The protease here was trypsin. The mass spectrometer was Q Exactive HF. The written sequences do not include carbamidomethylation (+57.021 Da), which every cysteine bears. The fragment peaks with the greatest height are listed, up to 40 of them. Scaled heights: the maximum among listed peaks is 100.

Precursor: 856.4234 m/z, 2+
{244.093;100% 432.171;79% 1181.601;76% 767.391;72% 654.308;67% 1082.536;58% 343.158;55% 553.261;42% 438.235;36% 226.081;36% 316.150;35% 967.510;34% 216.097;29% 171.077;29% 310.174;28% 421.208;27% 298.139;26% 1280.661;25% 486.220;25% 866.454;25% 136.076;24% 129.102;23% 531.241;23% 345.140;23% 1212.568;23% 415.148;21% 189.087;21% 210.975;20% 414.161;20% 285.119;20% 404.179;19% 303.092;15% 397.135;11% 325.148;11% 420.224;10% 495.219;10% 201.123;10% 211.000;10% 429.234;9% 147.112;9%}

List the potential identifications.
STNEVVDTVLTDQYK (prob. 99%)

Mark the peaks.
129.102 [y1-H2O]; 136.076 [immonium Y]; 147.112 [y1]; 171.077 [b2-H2O]; 189.087 [b2]; 201.123 [internal TV]; 216.097 [internal TN]; 226.081 [internal NE-H2O]; 244.093 [internal NE]; 285.119 [b3-H2O]; 298.139 [internal VDT-H2O]; 310.174 [y2]; 316.150 [internal VDT]; 325.148 [internal NEV-H2O]; 343.158 [internal NEV]; 345.140 [internal TNE]; 404.179 [a4]; 414.161 [b4-H2O]; 415.148 [b4-NH3]; 420.224 [y3-H2O]; 421.208 [y3-NH3]; 429.234 [internal DTVL]; 432.171 [b4]; 438.235 [y3]; 531.241 [b5]; 553.261 [y4]; 654.308 [y5]; 767.391 [y6]; 866.454 [y7]; 967.510 [y8]; 1082.536 [y9]; 1181.601 [y10]; 1280.661 [y11]

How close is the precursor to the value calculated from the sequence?
m/z (calc) = 856.4229; error = +0.6 ppm.

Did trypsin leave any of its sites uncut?
None present.

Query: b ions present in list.
b2, b4 and b5.

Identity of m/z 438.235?
Assignment for m/z 438.235: y3, i.e. the last 3 residues (QYK), charge 1+.